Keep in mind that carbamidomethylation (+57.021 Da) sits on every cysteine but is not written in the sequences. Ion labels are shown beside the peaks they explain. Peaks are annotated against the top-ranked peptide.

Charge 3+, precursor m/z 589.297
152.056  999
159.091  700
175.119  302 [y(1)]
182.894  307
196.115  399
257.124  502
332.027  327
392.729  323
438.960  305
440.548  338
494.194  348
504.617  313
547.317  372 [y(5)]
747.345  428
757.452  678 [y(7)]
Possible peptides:
1. IDYDPAGNYPLALTSR: 60%
Measured neutral mass: 1764.869 Da

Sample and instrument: The analysed material came from Caenorhabditis elegans. Sample details: material: whole worm lysate, RNA bait pulldown; time: gravid adult; medium: NGM plates with E. coli HB101. Peptides were generated by digestion with trypsin. The measurements were made on Q Exactive. Note that fragments of known charge are reported as if singly charged.